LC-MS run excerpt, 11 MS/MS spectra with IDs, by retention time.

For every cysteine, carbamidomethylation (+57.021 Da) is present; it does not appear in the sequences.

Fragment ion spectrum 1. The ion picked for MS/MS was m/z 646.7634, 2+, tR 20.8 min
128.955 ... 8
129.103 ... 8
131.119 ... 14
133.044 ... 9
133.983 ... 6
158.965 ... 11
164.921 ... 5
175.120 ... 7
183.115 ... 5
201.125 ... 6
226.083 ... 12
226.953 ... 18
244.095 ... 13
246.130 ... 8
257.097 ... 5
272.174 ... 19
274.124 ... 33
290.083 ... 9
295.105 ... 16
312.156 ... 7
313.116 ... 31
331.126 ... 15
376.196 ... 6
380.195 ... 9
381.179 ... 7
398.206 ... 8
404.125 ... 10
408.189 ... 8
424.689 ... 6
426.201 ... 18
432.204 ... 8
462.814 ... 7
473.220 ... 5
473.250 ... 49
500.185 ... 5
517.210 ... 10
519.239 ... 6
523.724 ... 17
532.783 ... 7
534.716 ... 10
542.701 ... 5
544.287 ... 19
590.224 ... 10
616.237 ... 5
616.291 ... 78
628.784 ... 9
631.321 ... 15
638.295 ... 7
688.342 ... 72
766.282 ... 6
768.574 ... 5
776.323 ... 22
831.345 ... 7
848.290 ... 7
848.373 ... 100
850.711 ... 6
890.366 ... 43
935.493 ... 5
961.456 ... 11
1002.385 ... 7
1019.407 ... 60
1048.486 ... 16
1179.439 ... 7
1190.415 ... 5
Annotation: 133.044: C(cam) immonium, 175.120: y1, 246.130: a2, 272.174: y2, 274.124: b2, 404.125: int CEN, 432.204: y3, 500.185: b4-17, 517.210: b4, 519.239: y4, 590.224: y9^2, 616.291: y5, 776.323: y6, 890.366: y7, 1002.385: y8-17, 1019.407: y8, 1179.439: y9
Peptide call: LCENCPSCPR, almost certain, 99%
Mass error: +1.1 ppm | Matched intensity: 35% | Bonds covered: 9 of 9 | Organism: Homo sapiens | Measured neutral mass: 1291.512 Da
Looks chimeric with: ENSLCGSAPNSR (2+), giving 244.095: b2, 331.126: b3, 376.196: y3, 473.250: y4, 544.287: y5, 631.321: y6, 688.342: y7, 848.373: y8, 961.456: y9, 1048.486: y10

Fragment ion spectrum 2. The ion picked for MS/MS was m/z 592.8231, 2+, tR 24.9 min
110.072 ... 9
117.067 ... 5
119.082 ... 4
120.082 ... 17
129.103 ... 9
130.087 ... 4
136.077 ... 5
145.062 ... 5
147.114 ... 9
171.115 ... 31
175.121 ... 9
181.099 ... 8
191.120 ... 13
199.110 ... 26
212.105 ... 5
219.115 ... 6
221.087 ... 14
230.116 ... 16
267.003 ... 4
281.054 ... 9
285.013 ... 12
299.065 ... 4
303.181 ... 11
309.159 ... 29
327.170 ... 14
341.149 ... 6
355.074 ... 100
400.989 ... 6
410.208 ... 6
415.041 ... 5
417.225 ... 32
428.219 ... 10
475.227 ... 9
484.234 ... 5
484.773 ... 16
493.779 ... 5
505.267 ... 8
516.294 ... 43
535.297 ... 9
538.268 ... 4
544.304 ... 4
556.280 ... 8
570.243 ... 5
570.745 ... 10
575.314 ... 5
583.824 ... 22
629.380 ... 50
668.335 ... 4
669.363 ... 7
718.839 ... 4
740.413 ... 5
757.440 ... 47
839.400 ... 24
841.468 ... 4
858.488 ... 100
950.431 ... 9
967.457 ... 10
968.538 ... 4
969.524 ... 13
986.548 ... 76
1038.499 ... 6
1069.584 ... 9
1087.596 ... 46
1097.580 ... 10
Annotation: 171.115: a2, 175.121: y1, 181.099: b2-18, 199.110: b2, 212.105: int TAG-18, 230.116: int TAG, 309.159: b4-18, 327.170: b4, 484.773: y11-18^2, 493.779: y11^2, 516.294: y5, 535.297: y12-18^2, 544.304: y12^2, 583.824: precursor-18^2, 669.363: b8, 841.468: y9-17, 858.488: y9, 968.538: y11-18, 969.524: y11-17, 986.548: y11, 1069.584: y12-18, 1087.596: y12
Peptide call: PTAGLAGTGVQGR, highly likely, 90%
Mass error: +0.6 ppm | Matched intensity: 48% | Bonds covered: 5 of 12 | Organism: Homo sapiens | Measured neutral mass: 1183.632 Da

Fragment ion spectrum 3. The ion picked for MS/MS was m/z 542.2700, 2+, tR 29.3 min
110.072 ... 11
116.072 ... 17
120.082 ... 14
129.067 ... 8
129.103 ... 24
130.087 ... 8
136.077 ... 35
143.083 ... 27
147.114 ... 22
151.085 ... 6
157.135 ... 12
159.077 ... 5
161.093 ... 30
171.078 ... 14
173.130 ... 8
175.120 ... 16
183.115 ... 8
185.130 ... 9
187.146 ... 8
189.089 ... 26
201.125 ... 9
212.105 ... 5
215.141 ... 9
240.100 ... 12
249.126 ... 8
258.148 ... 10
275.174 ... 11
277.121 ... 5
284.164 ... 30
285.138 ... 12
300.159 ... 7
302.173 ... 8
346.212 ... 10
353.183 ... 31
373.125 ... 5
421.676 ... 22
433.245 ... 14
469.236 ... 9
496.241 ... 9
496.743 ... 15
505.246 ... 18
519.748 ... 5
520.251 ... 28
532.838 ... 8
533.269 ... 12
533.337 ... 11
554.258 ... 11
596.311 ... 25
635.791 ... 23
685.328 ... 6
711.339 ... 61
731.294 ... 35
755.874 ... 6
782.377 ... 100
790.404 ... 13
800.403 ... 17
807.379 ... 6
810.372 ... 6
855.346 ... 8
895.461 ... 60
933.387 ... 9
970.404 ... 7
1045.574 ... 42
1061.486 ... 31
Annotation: 129.103: y1-18, 130.087: y1-17, 136.077: Y immonium, 147.114: y1, 157.135: int LA-28, 159.077: int SA, 161.093: a2, 171.078: b2-18, 185.130: int LA, 187.146: int TL-28, 189.089: b2, 215.141: int TL, 258.148: y2-17, 275.174: y2, 284.164: b3-18, 300.159: int LAD, 302.173: b3, 346.212: y3, 433.245: y4, 533.269: precursor-18^2, 596.311: y5, 711.339: y6, 782.377: y7, 895.461: y8
Peptide call: STLADYSAQK, almost certain, 99%
Mass error: +1.0 ppm | Matched intensity: 50% | Bonds covered: 8 of 9 | Organism: Homo sapiens | Measured neutral mass: 1082.525 Da

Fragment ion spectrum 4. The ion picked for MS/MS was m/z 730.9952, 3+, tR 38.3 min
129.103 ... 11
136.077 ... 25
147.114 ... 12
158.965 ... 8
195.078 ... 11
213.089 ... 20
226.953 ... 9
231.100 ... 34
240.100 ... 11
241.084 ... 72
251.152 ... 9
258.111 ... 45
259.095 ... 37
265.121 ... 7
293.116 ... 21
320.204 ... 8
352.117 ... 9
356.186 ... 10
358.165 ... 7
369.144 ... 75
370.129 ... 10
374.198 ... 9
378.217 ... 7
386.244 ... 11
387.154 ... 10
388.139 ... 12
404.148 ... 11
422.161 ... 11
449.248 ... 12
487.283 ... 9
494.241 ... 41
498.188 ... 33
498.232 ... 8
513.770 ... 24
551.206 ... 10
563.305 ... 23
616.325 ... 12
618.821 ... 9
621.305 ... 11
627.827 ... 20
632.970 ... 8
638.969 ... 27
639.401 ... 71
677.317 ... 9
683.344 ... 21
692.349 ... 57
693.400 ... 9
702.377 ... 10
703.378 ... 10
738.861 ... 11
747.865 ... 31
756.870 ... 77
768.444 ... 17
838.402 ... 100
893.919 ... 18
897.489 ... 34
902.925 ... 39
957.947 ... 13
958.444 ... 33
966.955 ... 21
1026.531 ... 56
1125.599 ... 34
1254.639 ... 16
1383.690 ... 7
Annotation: 129.103: y1-18, 136.077: Y immonium, 147.114: y1, 231.100: a2, 240.100: int EQ-18, 241.084: b2-18, 258.111: int EQ, 259.095: b2, 265.121: int EY-28, 293.116: int EY, 320.204: y6^2, 358.165: int EEV, 369.144: b3-18, 370.129: b3-17, 386.244: y4, 387.154: b3, 388.139: int EEE, 404.148: int EYE-18, 422.161: int EYE, 449.248: y8^2, 498.188: b4-18, 513.770: y9^2, 551.206: int EYEE, 563.305: y10^2, 618.821: y11-18^2, 627.827: y11^2, 639.401: y6, 683.344: y12-18^2, 692.349: y12^2, 747.865: y13-18^2, 756.870: y13^2, 768.444: y7, 838.402: y14^2, 893.919: y15-18^2, 897.489: y8, 902.925: y15^2, 957.947: y16-18^2, 958.444: y16-17^2, 966.955: y16^2, 1026.531: y9, 1125.599: y10, 1254.639: y11, 1383.690: y12
Peptide call: EEQEYEEEVEEEPRPAAK, almost certain, 99%
Mass error: +1.7 ppm | Matched intensity: 82% | Bonds covered: 13 of 17 | Organism: Homo sapiens | Measured neutral mass: 2189.964 Da

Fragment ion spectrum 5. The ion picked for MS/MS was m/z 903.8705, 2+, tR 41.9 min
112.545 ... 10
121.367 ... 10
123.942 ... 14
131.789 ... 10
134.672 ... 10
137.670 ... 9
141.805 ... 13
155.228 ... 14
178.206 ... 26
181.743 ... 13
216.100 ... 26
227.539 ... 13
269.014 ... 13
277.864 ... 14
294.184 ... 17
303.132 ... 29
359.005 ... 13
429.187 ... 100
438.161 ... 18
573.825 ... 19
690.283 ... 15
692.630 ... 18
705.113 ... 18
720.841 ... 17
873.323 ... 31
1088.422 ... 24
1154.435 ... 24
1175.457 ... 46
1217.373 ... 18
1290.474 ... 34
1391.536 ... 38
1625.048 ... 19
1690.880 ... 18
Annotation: 216.100: b2, 294.184: y2, 303.132: b3, 1088.422: y9, 1175.457: y10, 1290.474: y11, 1391.536: y12
Peptide call: TNSLTDSTCDDSSEFK, highly likely, 90%
Mass error: +0.2 ppm | Matched intensity: 30% | Bonds covered: 7 of 15 | Organism: Homo sapiens | Measured neutral mass: 1805.726 Da

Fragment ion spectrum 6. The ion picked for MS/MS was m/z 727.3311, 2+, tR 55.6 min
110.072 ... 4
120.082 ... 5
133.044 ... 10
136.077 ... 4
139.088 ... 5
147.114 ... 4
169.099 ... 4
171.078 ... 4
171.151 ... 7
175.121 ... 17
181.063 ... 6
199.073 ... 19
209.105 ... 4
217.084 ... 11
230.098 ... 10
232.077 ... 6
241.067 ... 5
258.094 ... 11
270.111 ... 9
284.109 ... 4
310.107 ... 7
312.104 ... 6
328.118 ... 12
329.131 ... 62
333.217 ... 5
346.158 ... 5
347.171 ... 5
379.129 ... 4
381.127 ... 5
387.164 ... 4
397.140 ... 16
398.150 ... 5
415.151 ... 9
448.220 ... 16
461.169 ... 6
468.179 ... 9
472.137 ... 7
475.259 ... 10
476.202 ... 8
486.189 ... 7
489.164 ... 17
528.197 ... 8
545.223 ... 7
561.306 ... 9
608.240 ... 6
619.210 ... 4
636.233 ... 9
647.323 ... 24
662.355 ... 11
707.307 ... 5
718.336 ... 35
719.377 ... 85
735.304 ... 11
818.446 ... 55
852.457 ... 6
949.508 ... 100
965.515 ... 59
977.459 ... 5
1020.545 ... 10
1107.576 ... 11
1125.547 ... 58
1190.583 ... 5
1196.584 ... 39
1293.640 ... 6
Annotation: 120.082: F immonium, 133.044: a1, 169.099: int PA, 175.121: y1, 230.098: a2, 232.077: int AC, 258.094: b2, 329.131: b3, 347.171: y3, 448.220: y4, 461.169: a4, 476.202: int PACF, 489.164: b4, 561.306: y5, 608.240: a5, 636.233: b5, 647.323: y12^2, 662.355: y6, 707.307: a6, 718.336: precursor-18^2, 719.377: y7, 735.304: b6, 818.446: y8, 965.515: y9, 1125.547: y10, 1196.584: y11, 1293.640: y12
Peptide call: CPACFVGTITGDR, almost certain, 99%
Mass error: -0.9 ppm | Matched intensity: 63% | Bonds covered: 11 of 12 | Organism: Homo sapiens | Measured neutral mass: 1452.648 Da
Looks chimeric with: ESESAPGDFSLSVK (2+), giving 147.114: y1, 217.084: b2, 333.217: y3, 852.457: y8, 949.508: y9, 1020.545: y10, 1107.576: y11

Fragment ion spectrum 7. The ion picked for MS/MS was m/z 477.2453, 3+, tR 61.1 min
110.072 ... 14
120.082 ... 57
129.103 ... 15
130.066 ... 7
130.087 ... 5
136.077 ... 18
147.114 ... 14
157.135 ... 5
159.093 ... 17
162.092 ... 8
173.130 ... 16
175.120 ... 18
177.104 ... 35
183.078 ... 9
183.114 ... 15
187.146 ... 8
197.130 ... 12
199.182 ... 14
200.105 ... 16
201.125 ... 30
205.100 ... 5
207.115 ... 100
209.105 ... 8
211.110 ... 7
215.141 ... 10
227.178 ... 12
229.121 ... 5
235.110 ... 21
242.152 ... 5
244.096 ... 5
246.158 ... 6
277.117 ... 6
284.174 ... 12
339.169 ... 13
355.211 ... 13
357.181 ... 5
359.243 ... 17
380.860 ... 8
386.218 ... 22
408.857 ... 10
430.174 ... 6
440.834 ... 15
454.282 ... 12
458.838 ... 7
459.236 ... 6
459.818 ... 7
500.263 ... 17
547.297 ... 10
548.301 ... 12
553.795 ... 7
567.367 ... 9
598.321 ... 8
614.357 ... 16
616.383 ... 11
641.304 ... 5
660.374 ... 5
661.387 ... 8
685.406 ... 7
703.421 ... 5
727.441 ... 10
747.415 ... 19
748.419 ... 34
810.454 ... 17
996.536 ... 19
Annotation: 110.072: H immonium, 120.082: F immonium, 129.103: y1-18, 130.087: y1-17, 147.114: y1, 159.093: W immonium, 207.115: a2, 235.110: b2, 284.174: y2, 355.211: y3, 357.181: int DQL, 430.174: int QWD, 454.282: y4, 553.795: y9-18^2, 567.367: y5, 598.321: y10^2, 810.454: y7, 996.536: y8
Peptide call: SFAQWDQLVAHK, almost certain, 99%
Mass error: -0.6 ppm | Matched intensity: 39% | Bonds covered: 8 of 11 | Organism: Homo sapiens | Measured neutral mass: 1428.714 Da

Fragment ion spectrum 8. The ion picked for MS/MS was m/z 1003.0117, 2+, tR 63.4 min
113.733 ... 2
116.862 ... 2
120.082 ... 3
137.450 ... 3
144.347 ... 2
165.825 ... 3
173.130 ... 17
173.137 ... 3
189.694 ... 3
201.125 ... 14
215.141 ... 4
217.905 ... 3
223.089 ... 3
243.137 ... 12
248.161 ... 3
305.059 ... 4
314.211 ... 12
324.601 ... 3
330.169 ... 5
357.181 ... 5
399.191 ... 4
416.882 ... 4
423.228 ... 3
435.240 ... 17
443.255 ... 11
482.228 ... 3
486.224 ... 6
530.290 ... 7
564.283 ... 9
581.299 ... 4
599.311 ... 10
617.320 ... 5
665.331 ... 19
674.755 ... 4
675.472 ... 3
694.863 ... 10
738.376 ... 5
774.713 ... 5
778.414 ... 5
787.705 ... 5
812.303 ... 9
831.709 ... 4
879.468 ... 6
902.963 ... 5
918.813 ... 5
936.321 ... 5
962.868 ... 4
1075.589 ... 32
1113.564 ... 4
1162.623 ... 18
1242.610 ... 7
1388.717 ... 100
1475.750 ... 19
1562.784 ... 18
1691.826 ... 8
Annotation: 173.130: a2, 201.125: b2, 215.141: int TI, 243.137: int IE, 314.211: b3, 330.169: int IES, 435.240: y3, 443.255: b4, 530.290: b5, 564.283: y4, 599.311: b6-18, 617.320: b6, 665.331: y5, 694.863: y12^2, 738.376: y13^2, 778.414: y6, 879.468: y7, 902.963: y16^2, 1075.589: y9, 1162.623: y10, 1388.717: y12, 1475.750: y13, 1562.784: y14, 1691.826: y15
Peptide call: TVIESSPESPVTITEPYR, almost certain, 99%
Mass error: +1.8 ppm | Matched intensity: 75% | Bonds covered: 12 of 17 | Organism: Homo sapiens | Measured neutral mass: 2004.009 Da

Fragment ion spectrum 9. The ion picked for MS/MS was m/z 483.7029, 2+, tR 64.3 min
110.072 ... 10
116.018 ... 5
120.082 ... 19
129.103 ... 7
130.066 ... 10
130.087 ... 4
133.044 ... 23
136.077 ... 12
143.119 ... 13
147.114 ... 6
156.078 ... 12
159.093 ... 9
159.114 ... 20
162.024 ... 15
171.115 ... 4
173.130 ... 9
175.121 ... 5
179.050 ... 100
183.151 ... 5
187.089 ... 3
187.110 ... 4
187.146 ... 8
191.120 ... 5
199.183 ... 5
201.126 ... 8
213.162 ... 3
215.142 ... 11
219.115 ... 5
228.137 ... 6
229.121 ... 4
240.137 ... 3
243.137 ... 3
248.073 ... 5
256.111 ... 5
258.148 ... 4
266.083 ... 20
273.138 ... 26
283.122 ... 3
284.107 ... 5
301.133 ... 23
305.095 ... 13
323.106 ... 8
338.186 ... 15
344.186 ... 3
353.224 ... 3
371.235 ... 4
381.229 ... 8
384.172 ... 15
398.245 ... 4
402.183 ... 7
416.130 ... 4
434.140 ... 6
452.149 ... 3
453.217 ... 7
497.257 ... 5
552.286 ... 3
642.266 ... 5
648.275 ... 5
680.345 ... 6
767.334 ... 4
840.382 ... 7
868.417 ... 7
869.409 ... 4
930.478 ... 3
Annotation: 133.044: C(cam) immonium, 159.093: W immonium, 179.050: y1, 187.146: int TL-28, 215.142: int TL, 243.137: int LE, 248.073: y2-18, 266.083: y2, 273.138: a2, 283.122: b2-18, 284.107: b2-17, 301.133: b2, 305.095: y3-18, 323.106: y3, 344.186: int TLE, 384.172: b3-18, 402.183: b3, 434.140: y4-18, 452.149: y4, 497.257: b4-18, 648.275: y6-18
Peptide call: NWTLEGSC, almost certain, 99%
Mass error: -0.0 ppm | Matched intensity: 51% | Bonds covered: 6 of 7 | Organism: Homo sapiens | Measured neutral mass: 965.391 Da

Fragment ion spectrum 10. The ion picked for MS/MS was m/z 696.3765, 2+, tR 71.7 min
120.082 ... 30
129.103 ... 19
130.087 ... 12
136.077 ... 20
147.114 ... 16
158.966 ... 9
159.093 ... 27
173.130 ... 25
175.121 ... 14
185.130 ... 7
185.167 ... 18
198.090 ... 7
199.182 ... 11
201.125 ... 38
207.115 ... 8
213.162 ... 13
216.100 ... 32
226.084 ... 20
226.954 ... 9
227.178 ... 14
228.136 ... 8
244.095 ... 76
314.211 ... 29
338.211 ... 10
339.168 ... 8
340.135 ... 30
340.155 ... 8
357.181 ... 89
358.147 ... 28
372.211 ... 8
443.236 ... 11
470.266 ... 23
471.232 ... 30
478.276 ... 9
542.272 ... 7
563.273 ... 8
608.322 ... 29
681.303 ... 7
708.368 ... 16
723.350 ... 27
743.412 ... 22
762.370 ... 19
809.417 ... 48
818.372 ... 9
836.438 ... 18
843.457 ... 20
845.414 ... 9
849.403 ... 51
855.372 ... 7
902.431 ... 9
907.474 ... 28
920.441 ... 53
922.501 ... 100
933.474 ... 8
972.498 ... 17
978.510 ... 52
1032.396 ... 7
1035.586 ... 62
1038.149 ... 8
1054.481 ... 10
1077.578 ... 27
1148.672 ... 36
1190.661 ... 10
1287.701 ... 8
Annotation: 129.103: y1-18, 130.087: y1-17, 147.114: y1, 216.100: a2, 226.084: b2-18, 244.095: b2, 339.168: b3-18, 340.155: b3-17, 357.181: b3, 470.266: b4, 478.276: y4, 708.368: y6, 809.417: y7, 922.501: y8, 1035.586: y9, 1148.672: y10
Peptide call: NELILTTESIMK, almost certain, 99%
Mass error: +0.5 ppm | Matched intensity: 40% | Bonds covered: 7 of 11 | Organism: Homo sapiens | Measured neutral mass: 1390.738 Da

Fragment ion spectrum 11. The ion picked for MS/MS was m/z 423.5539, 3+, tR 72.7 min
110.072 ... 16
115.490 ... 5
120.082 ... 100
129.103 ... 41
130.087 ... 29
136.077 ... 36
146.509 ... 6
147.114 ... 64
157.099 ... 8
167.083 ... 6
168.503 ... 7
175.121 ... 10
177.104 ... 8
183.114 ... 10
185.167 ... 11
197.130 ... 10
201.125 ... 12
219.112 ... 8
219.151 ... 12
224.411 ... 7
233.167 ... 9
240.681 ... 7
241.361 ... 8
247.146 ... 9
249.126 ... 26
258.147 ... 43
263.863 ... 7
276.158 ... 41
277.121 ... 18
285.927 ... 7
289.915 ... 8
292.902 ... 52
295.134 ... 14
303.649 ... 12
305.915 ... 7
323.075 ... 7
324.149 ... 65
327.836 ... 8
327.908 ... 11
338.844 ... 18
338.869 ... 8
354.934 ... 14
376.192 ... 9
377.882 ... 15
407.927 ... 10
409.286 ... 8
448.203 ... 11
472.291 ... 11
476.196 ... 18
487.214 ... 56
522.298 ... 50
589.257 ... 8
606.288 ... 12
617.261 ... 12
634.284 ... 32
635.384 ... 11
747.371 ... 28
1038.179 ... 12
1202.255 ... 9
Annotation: 110.072: H immonium, 120.082: F immonium, 129.103: y1-18, 130.087: y1-17, 136.077: Y immonium, 147.114: y1, 219.151: int VF-28, 247.146: int VF, 249.126: int FE-28, 258.147: y2-18, 276.158: y2, 277.121: int FE, 324.149: b2, 376.192: int VFE, 448.203: int HYF, 487.214: b3, 522.298: y4, 606.288: a4, 634.284: b4, 635.384: y5, 747.371: b5
Peptide call: WHYFLVFEK, almost certain, 99%
Mass error: +0.7 ppm | Matched intensity: 63% | Bonds covered: 6 of 8 | Organism: Homo sapiens | Measured neutral mass: 1267.640 Da

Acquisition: Sampled organism(s): Homo sapiens. Immunoprecipitation of C11orf52 in HEK293T cells to identify its interacting proteins, as part of the chromosome-centric human proteome project (uPE1 proteins). Sample details: strain: HEK293T; material: cells. The protein sample was treated with trypsin for digestion. Acquisition was done on Orbitrap Fusion Lumos.